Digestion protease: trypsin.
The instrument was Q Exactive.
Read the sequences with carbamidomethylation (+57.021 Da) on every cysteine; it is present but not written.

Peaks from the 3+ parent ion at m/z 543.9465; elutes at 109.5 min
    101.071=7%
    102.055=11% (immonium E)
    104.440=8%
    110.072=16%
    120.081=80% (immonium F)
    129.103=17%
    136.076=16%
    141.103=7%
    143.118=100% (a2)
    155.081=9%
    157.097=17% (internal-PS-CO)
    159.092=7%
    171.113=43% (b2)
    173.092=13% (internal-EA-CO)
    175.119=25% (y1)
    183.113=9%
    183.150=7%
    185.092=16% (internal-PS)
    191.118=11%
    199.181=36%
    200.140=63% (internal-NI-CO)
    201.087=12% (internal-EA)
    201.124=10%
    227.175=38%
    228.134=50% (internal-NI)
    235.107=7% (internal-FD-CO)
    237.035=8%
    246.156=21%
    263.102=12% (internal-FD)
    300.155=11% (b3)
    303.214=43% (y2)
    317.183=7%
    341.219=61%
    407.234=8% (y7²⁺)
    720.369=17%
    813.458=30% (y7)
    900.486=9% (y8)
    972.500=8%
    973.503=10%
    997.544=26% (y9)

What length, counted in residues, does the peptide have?
Residues: 15.

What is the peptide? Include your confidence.
AVEAFDPSPANIDKR (near certain, 99%)

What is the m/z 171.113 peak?
Peak at m/z 171.113, assigned b2: the first 2 residues (AV), charge 1+.

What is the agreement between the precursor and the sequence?
Theory gives m/z 543.9459; the error is then +1.1 ppm.

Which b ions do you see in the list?
b2 and b3.